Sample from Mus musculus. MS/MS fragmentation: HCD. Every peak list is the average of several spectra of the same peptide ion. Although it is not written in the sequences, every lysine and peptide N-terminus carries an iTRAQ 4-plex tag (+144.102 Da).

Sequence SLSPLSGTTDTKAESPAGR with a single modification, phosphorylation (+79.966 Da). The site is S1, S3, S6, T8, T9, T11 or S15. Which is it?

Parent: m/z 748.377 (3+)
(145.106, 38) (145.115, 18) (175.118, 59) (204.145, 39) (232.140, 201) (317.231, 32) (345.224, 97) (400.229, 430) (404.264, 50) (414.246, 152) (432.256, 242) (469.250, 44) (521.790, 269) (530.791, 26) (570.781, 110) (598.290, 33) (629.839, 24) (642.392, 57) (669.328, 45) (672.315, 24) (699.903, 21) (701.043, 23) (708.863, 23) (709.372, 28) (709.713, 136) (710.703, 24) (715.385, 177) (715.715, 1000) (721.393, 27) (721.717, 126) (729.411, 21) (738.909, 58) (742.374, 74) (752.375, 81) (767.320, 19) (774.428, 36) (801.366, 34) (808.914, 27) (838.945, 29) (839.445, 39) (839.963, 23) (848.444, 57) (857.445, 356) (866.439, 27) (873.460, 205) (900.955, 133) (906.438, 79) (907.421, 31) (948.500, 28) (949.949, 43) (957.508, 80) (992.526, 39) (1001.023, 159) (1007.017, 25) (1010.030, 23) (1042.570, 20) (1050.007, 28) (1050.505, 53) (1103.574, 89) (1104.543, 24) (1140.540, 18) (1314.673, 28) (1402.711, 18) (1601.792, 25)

Site assignment: S15 (SLSPLSGTTDTKAES[Phospho]PAGR). Localization to S15 is in line with b12++ at 738.909, b13++ at 774.428 and b14++ at 838.945; localization to T11 is not. Evidence: y9++ at 570.781, b12++ at 738.909 and b10 at 1103.574. Fits S15. Does not fit T9. There is a fit between y9++ at 570.781, b12++ at 738.909 and b10 at 1103.574 and S15, and none between y9++ at 570.781, b12++ at 738.909 and b10 at 1103.574 and T8.

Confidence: 0.99
Interpreted peaks:
175.12: y1
400.23: y4
1140.54: y9
570.78: y9++
801.37: y14++
906.44: y16++
949.95: y17++
232.14: b1
345.22: b2
432.26: b3
642.39: b5
1103.57: b10
738.91: b12++
774.43: b13++
838.95: b14++
469.25: y5-H3PO4
598.29: y6-H3PO4
669.33: y7-H3PO4
1042.57: y9-H3PO4
521.79: y9-H3PO4++
708.86: y13-H3PO4++
752.38: y14-H3PO4++
808.91: y15-H3PO4++
857.45: y16-H3PO4++
900.96: y17-H3PO4++
414.25: b3-H2O
873.46: b15-H3PO4++
957.51: b17-H3PO4++
204.15: a1
317.23: a2
404.26: a3
715.72: p-H3PO4+++
742.37: p-H2O+++
145.11: tag ion
709.37: y13-H3PO4++ 13C
839.45: b14++ 13C